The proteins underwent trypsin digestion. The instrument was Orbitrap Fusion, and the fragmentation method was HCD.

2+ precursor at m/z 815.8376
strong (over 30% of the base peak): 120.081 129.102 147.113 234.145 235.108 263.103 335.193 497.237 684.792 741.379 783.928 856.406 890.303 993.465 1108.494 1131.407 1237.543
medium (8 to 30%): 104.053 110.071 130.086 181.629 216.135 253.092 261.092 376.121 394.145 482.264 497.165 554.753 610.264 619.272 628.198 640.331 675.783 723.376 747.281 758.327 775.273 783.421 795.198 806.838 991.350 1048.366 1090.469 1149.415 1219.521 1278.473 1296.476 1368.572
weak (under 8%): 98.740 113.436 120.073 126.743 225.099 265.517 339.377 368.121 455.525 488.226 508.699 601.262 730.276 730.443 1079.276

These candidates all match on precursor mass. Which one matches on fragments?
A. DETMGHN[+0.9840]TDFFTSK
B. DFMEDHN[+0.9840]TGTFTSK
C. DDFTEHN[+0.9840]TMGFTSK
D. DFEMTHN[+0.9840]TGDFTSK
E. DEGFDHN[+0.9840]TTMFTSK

Final answer: B, DFMEDHN[+0.9840]TGTFTSK.

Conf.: high, 99%
Peak assignments:
m/z 104.05: immonium M
m/z 110.07: immonium H
m/z 120.08: immonium F
m/z 129.10: y1-H2O
m/z 130.09: y1-NH3
m/z 147.11: y1
m/z 216.14: y2-H2O
m/z 225.10: int(DH-CO)
m/z 234.15: y2
m/z 235.11: a2
m/z 253.09: int(DH)
m/z 261.09: int(ME)
m/z 263.10: b2
m/z 335.19: y3
m/z 368.12: int(DHN[+0.9840])
m/z 394.15: b3
m/z 482.26: y4
m/z 488.23: y9-H2O^2
m/z 497.17: int(EDHN[+0.9840])
m/z 497.24: y9^2
m/z 554.75: y10^2
m/z 610.26: y11-H2O^2
m/z 619.27: y11^2
m/z 640.33: y6
m/z 675.78: y12-H2O^2
m/z 684.79: y12^2
m/z 723.38: y7-H2O
m/z 741.38: y7
m/z 747.28: a6
m/z 758.33: y13^2
m/z 775.27: b6
m/z 806.84: precursor-H2O^2
m/z 856.41: y8
m/z 890.30: b7
m/z 991.35: b8
m/z 993.47: y9
m/z 1048.37: b9
m/z 1090.47: y10-H2O
m/z 1108.49: y10
m/z 1131.41: b10-H2O
m/z 1149.42: b10
m/z 1219.52: y11-H2O
m/z 1237.54: y11
m/z 1278.47: b11-H2O
m/z 1296.48: b11
m/z 1368.57: y12